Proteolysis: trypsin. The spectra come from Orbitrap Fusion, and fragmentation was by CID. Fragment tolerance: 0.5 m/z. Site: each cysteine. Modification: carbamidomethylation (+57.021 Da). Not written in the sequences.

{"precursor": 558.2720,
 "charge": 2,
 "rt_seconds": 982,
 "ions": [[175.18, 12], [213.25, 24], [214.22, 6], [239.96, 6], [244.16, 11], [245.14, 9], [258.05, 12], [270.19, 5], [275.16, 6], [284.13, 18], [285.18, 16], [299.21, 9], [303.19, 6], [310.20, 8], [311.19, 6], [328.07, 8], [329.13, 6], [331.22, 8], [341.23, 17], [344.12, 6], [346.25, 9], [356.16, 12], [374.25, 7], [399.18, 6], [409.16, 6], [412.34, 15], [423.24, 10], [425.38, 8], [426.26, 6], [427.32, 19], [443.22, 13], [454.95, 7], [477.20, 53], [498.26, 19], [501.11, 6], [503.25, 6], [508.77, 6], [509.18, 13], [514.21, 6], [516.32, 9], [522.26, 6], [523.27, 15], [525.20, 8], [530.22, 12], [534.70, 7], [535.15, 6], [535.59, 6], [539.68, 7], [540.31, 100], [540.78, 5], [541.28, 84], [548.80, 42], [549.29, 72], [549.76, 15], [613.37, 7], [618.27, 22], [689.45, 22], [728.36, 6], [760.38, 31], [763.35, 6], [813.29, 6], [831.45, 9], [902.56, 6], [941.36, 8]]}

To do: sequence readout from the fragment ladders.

Taking the precursor at m/z 558.2720 with its charge of 2+, we get a neutral mass of 1114.529 Da.

Stepping through the y ions from the C-terminus, beginning from water plus a proton (19.018):
y1 175.18: +156.16 = R
y2 303.19: +128.01 = K/Q
y3 374.25: +71.06 = A
y4 503.25: +129.00 = E
y5 618.27: +115.02 = D
y6 689.45: +71.18 = A
y7 760.38: +70.93 = A
y8 831.45: +71.07 = A
y9 902.56: +71.11 = A
From the end of the y ladder to the whole peptide (MH+): 212.98 = tentatively G + R, or N + V, order unknown

b series, N-terminal residue first, counted from a proton (1.007):
b? 356.16: +355.15 = a gap, not read here
b? 427.32: +71.16 = A
b? 498.26: +70.94 = A
b? 613.37: +115.11 = D
b? 941.36: +327.99 = a gap, not read here
MH+ minus water minus the last b ion: 156.17 = R

The steps fix [212.98]AAAADEA(K/Q)R, where a mass stands for residues that they leave open.

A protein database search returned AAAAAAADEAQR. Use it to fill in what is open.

- AAA: calculated 213.111, observed 212.98
The whole peptide comes to 1114.537 Da, against 1114.529 measured.

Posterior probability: 99%
Labelled peaks: 549.29 is parent-H2O++; 760.38 is y_7; 689.45 is y_6; 618.27 is y_5; 498.26 is b_7; 427.32 is b_6; 175.18 is y_1; 356.16 is b_5; 831.45 is y_8; 941.36 is b_11; 613.37 is b_8; 374.25 is y_3; 902.56 is y_9; 503.25 is y_4; 303.19 is y_2; 409.16 is b_6-H2O